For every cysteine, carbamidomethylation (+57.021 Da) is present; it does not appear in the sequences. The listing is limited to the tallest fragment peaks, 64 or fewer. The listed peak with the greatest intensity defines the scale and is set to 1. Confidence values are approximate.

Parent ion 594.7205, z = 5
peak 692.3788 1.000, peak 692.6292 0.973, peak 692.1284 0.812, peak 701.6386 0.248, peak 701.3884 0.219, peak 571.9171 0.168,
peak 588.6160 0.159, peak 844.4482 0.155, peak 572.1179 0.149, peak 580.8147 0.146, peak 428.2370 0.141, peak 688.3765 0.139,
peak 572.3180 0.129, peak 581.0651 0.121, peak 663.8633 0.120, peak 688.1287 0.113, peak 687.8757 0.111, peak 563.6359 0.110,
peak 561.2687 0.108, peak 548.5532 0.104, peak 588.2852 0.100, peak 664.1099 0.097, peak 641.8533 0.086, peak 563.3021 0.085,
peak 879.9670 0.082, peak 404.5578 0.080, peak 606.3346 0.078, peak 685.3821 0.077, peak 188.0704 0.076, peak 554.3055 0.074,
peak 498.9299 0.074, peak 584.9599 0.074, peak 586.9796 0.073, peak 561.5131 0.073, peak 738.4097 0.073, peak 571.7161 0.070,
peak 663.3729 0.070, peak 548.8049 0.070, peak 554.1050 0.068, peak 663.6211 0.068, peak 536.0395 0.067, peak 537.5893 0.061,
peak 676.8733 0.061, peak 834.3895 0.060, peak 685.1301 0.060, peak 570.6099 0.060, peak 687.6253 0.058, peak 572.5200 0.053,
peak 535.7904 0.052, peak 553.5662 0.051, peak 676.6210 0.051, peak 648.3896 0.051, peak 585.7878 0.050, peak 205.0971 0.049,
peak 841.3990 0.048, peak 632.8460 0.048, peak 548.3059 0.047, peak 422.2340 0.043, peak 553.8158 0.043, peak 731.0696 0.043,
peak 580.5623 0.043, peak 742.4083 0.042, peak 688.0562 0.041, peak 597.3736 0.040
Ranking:
- DNRTRKTNPKAPDFVRKDDRAVALW, probability 60%
- something else, probability 40%
Observed mass: 2968.566 Da
Peak annotations:
* 205.0971 = y1+ +W
* 738.4097 = y12++
* 844.4482 = y14++ +PD
* 563.3021 = y14+++
* 879.9670 = y15++ +A
* 586.9796 = y15+++
* 571.7161 = y24^5
* 606.3346 = b10++
* 404.5578 = b10+++
* 641.8533 = b11++ +A
* 428.2370 = b11+++
* 498.9299 = b13+++ +PD
* 632.8460 = b11-H2O++
* 563.6359 = y14+++ iso1
* 571.9171 = y24^5 iso1
* 572.1179 = y24^5 iso2
* 572.3180 = y24^5 iso3

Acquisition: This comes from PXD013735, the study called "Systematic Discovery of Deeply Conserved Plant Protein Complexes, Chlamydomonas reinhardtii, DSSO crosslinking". The sample originates from Chlamydomonas reinhardtii. Digestion: chymotrypsin. The spectra come from Orbitrap Fusion Lumos, and fragmentation was by CID.